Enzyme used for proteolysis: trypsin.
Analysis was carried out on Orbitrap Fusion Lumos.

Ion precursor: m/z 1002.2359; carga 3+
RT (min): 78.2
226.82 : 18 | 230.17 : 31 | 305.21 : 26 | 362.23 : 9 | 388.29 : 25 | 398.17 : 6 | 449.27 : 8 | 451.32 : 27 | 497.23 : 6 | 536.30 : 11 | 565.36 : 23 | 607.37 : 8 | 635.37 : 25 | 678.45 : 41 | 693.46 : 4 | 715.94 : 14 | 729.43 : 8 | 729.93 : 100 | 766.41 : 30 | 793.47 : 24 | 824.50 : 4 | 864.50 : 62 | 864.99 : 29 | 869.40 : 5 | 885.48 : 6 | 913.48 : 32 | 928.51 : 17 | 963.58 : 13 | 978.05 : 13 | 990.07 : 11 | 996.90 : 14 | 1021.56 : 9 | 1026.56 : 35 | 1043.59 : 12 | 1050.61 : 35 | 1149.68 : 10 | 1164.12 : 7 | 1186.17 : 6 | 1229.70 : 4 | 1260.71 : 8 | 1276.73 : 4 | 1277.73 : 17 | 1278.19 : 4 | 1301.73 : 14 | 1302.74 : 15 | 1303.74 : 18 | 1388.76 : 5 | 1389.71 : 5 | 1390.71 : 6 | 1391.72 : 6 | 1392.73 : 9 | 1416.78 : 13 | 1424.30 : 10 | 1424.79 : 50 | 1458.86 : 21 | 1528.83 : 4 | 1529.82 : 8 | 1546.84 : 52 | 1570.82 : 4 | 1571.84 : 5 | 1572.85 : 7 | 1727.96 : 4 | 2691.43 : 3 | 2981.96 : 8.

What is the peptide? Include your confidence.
{"[+304.2071]-GSSVMFLK[+304.2071]PGDQVSVADLNK[+304.2071]": "99%"}

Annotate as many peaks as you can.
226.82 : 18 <?> | 230.17 : 31 <?> | 305.21 : 26 <cleaved tag> | 362.23 : 9 <b1> | 388.29 : 25 <?> | 398.17 : 6 <PGDQ internal> | 449.27 : 8 <b2> | 451.32 : 27 <y1> | 497.23 : 6 <PGDQV internal> | 536.30 : 11 <b3> | 565.36 : 23 <y2> | 607.37 : 8 <a4> | 635.37 : 25 <b4> | 678.45 : 41 <y3> | 693.46 : 4 <FLK[+304.2071] internal> | 715.94 : 14 <?> | 729.43 : 8 <?> | 729.93 : 100 <b8(2+)> | 766.41 : 30 <b5> | 793.47 : 24 <y4> | 824.50 : 4 <MFLK[+304.2071] internal> | 864.50 : 62 <?> | 864.99 : 29 <?> | 869.40 : 5 <?> | 885.48 : 6 <a6> | 913.48 : 32 <b6> | 928.51 : 17 <b12(2+)> | 963.58 : 13 <y6> | 978.05 : 13 <b13(2+)> | 990.07 : 11 <y13(2+)> | 996.90 : 14 <?> | 1021.56 : 9 <b14(2+)> | 1026.56 : 35 <b7> | 1043.59 : 12 <?> | 1050.61 : 35 <y7> | 1149.68 : 10 <y8> | 1164.12 : 7 <b17(2+)> | 1186.17 : 6 <?> | 1229.70 : 4 <?> | 1260.71 : 8 <y9-17> | 1276.73 : 4 <?> | 1277.73 : 17 <y9> | 1278.19 : 4 <?> | 1301.73 : 14 <?> | 1302.74 : 15 <?> | 1303.74 : 18 <?> | 1388.76 : 5 <?> | 1389.71 : 5 <?> | 1390.71 : 6 <?> | 1391.72 : 6 <?> | 1392.73 : 9 <?> | 1416.78 : 13 <?> | 1424.30 : 10 <?> | 1424.79 : 50 <?> | 1458.86 : 21 <b8> | 1528.83 : 4 <y12-18> | 1529.82 : 8 <y12-17> | 1546.84 : 52 <y12> | 1570.82 : 4 <?> | 1571.84 : 5 <?> | 1572.85 : 7 <?> | 1727.96 : 4 <b11> | 2691.43 : 3 <?> | 2981.96 : 8 <?>.